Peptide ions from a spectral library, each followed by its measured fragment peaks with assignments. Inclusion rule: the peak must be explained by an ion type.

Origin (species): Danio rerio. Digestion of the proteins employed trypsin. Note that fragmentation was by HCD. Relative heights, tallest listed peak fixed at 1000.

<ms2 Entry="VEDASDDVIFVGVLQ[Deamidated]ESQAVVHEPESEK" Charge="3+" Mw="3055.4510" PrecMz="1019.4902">
<mz_array>229.119 318.094 328.188 344.146 363.188 389.131 415.185 417.163 589.284 617.242 700.316 714.263 718.324 732.269 813.330 855.385 855.918 933.957 954.454 983.495 1053.523 1057.028 1113.570 1114.069 1124.562 1339.645 1468.702 1597.729 1710.820 1866.911 1867.914 2113.053</mz_array>
<intensity_array>676 221 169 879 194 170 151 204 1000 166 150 141 300 360 142 663 157 452 733 322 244 519 278 424 400 315 154 426 577 618 772 163</intensity_array>
<ion>"b2" "SDD internal" "DVI internal" "b3" "y3" "DASD internal" "b4" "SDDV internal" "y5" "b6" "y6-H2O" "b7-H2O" "y6" "b7" "b8-H2O" "y7" "y15 2+" "y17 2+" "y8" "y18 2+" "y9" "y19 2+" "y20 2+" "y20 2+ isotope" "y10" "y12" "y13" "y14" "y15" "y17" "y17 isotope" "y19"</ion>
</ms2>
Certainty: 90%

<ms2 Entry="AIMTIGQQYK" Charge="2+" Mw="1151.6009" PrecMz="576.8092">
<mz_array>129.103 130.086 136.076 147.113 157.134 185.129 186.088 187.145 197.129 205.101 215.085 215.139 233.096 257.125 292.129 299.172 310.177 314.147 316.170 328.170 346.181 368.703 399.207 400.219 417.217 420.225 421.208 427.232 438.236 475.743 477.211 548.285 549.267 566.295 606.290 623.316 719.375 736.401 819.439 820.422 837.449 950.480 951.471 968.490</mz_array>
<intensity_array>59 28 37 68 1000 443 58 51 22 87 91 27 116 25 20 27 95 92 53 50 17 16 101 19 54 70 84 28 90 32 25 40 44 39 47 594 23 341 20 24 472 77 46 407</intensity_array>
<ion>"y1-H2O" "y1-NH3" "immonium Y" "y1" "a2" "b2" "GQ internal" "TI-CO internal" "TI-H2O internal" "MT-CO internal" "MT-H2O internal" "TI internal" "MT internal" "QQ internal" "QY internal" "IGQ internal" "y2" "GQQ internal" "b3" "IMT-H2O internal" "IMT internal" "y6 2+" "b4-H2O" "TIGQ internal" "b4" "y3-H2O" "y3-NH3" "IGQQ internal" "y3" "y8-H2O 2+" "GQQY internal" "y4-H2O" "y4-NH3" "y4" "y5-NH3" "y5" "y6-NH3" "y6" "y7-H2O" "y7-NH3" "y7" "y8-H2O" "y8-NH3" "y8"</ion>
</ms2>
Certainty: 99%

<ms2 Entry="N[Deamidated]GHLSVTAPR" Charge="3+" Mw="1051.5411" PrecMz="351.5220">
<mz_array>110.072 112.087 136.590 158.093 175.119 246.614 255.145 255.618 272.172 282.120 308.172 310.115 325.198 343.210 395.205 423.199 444.257 482.238 492.221 510.231 591.290 609.300 630.359 692.337</mz_array>
<intensity_array>193 70 99 89 1000 44 282 39 684 94 50 272 37 430 112 156 825 71 248 346 119 43 37 52</intensity_array>
<ion>"immonium H" "immonium R-NH3" "y2 2+" "y1-NH3" "y1" "b5-H2O 2+" "y2-NH3" "b5 2+" "y2" "a3" "GHL internal" "b3" "y3-H2O" "y3" "a4" "b4" "y4" "a5" "b5-H2O" "b5" "b6-H2O" "b6" "y6" "b7-H2O"</ion>
</ms2>
Certainty: 98%

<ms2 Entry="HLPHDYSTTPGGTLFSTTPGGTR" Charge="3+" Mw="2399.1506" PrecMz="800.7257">
<mz_array>175.120 212.103 223.156 235.120 244.136 251.151 300.649 313.151 350.147 382.181 390.210 416.691 425.697 426.236 467.215 470.236 487.263 513.210 517.738 526.744 588.311 600.294 632.291 665.844 673.811 682.817 689.359 763.353 776.391 850.387 905.445 923.460 933.425 951.432 1034.470 1036.550 1052.481 1137.592 1194.611 1251.636 1346.613 1348.689 1364.625</mz_array>
<intensity_array>71 144 228 51 51 322 90 178 84 94 42 64 71 45 107 94 479 57 117 42 196 73 74 49 197 112 307 80 837 55 45 1000 66 61 237 216 304 77 64 142 81 352 54</intensity_array>
<ion>"y1" "PGG internal" "a2" "PH internal" "y5 2+" "b2" "b5 2+" "TPGG internal" "PHD internal" "b6 2+" "y4" "b7-H2O 2+" "b7 2+" "PGGTL internal" "b8-H2O 2+" "y5-NH3" "y5" "PHDY internal" "b9-H2O 2+" "b9 2+" "y6" "b5" "b12 2+" "y14-H2O 2+" "b13-H2O 2+" "b13 2+" "y7" "b6" "y8" "b7" "y9-H2O" "y9" "b8-H2O" "b8" "b9-H2O" "y10" "b9" "y11" "y12" "y13" "b13-H2O" "y14" "b13"</ion>
</ms2>
Certainty: 99%

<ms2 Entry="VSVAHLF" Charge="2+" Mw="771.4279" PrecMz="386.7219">
<mz_array>86.097 110.072 120.081 159.113 166.086 169.098 181.109 187.108 209.104 223.156 251.151 268.167 279.171 308.172 322.188 395.204 398.219 416.230 421.257 466.276 469.256 487.267 494.274 586.335 655.358 673.368</mz_array>
<intensity_array>258 882 120 809 87 46 162 452 547 125 433 29 82 667 393 1000 33 541 184 56 36 389 26 217 57 683</intensity_array>
<ion>"immonium L/I" "immonium H" "immonium F" "a2" "y1" "b2-H2O" "AH-CO internal" "b2" "AH internal" "HL-CO internal" "HL internal" "b3-H2O" "y2" "VAH internal" "AHL internal" "SVAH internal" "y3-H2O" "y3" "VAHL internal" "a5" "y4-H2O" "y4" "b5" "y5" "y6-H2O" "y6"</ion>
</ms2>
Certainty: 99%